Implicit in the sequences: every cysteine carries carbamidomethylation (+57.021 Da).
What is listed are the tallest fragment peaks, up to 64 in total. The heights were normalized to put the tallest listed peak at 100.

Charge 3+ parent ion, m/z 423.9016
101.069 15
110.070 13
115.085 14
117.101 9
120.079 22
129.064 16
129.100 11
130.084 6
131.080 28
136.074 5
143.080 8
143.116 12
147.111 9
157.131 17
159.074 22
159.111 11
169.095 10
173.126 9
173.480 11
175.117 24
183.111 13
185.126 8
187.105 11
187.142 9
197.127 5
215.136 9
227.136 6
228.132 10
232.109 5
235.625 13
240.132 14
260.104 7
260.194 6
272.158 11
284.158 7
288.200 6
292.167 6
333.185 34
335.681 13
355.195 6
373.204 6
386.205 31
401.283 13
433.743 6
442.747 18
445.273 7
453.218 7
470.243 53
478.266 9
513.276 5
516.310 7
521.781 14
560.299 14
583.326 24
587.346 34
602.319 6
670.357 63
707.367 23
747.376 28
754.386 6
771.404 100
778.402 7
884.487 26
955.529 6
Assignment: GAVSALTSLHGTR, probability 99%
Elemental formula: C53H92N18O18
Calculated monoisotopic mass: 1268.6837 Da
Precursor error: -0.6 ppm
Share of listed intensity explained: 63%
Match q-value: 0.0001
Assignments: {"a2": 101.07, "imm(H)": 110.07, "b2": 129.06, "internal SA-CO": 131.08, "internal AL-CO": 157.13, "internal SA": 159.07, "internal VS-CO": 159.11, "internal VS-H2O": 169.10, "y1": 175.12, "internal AL": 185.13, "internal VS": 187.11, "internal LT-CO": 187.14, "internal LT-H2O": 197.13, "internal LT": 215.14, "b3": 228.13, "y4++": 235.63, "internal SAL": 272.16, "y5++": 292.17, "y3": 333.19, "y6++": 335.68, "internal SALT": 373.20, "y8-H2O++": 433.74, "y8++": 442.75, "y4-NH3": 453.22, "y4": 470.24, "y9++": 478.27, "y10++": 521.78, "y5": 583.33, "y6": 670.36, "y7": 771.40, "y8": 884.49, "y9": 955.53}
Likely also present: VCADLIR (2+, m/z 423.73): b2 260.10, y2 288.20, y3 401.28, y4 516.31, y5 587.35, y6 747.38

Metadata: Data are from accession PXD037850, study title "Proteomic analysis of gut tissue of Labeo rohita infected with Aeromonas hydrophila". The specimen is from Labeo rohita. Conditions of this sample: material: intestine tissue; treatment: vehicle (PBS injection); time: 48 hours post infection. The proteins were cleaved with trypsin. For these measurements the instrument was Orbitrap Fusion and fragmentation was done by HCD.